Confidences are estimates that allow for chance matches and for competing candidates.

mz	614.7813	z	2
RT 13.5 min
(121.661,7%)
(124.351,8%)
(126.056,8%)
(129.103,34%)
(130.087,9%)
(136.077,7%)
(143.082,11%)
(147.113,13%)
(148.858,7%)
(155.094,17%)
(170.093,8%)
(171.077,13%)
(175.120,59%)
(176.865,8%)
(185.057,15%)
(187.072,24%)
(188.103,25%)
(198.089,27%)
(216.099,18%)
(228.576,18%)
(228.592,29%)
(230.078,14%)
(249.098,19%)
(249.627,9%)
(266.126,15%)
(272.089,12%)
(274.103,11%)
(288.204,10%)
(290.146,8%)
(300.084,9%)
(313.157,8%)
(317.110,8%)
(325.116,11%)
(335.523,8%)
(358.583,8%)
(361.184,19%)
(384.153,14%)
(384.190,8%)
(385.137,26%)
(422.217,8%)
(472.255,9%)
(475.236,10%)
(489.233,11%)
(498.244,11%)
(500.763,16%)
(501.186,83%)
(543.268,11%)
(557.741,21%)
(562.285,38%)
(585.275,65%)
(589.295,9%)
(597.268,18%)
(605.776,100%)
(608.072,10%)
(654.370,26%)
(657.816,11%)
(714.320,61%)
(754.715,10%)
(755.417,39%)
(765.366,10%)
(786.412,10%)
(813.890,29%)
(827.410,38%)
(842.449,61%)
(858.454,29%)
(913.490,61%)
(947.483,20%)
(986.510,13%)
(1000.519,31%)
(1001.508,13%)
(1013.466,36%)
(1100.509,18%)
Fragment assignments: 175.120 [y1], 290.146 [y2], 361.184 [y3], 498.244 [y4], 585.275 [y5], 714.320 [y6], 827.410 [y7], 1013.466 [y9], 1100.509 [y10], 216.099 [b2], 198.089 [b2-H2O], 384.153 [b4-H2O], 385.137 [b4-NH3], 188.103 [a2], 605.776 [prec-H2O(2+)], 274.103 [internal-SGE]
Assignment: QSGELESHADR
Estimated probability: 99%
Alternatives: n/a
Formula: C48H77N17O21
Theoretical neutral mass: 1227.5480 Da
Intensity explained: 35%
Backbone bonds with an ion: 9 of 10
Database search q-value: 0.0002
Source protein: Centrosomal protein of 68 kDa (CEP68, Q76N32)
Position in protein: 713-723
Species: Homo sapiens
Measured neutral mass: 1227.548 Da
Order not shown by the fragments: G3-E4

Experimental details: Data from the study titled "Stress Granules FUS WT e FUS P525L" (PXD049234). The sample is from Homo sapiens. Arsenite-induced stress granules enriched by mild lysis and differential centrifugation, immunoprecipitated via GFP-G3BP1 on magnetic beads; on-bead reduction, alkylation, digestion, desalting; LC-MS/MS on Orbitrap Exploris 480, positive ESI. Recorded for this sample: material: stress granule immunoprecipitate; genotype: FUS P525L; treatment: anti-GFP pull-down (GFP-G3BP1); stress: sodium arsenite 0.5 mM. The sample was digested using trypsin. The fragmentation method was HCD, and the measurements were made on Orbitrap Exploris 480.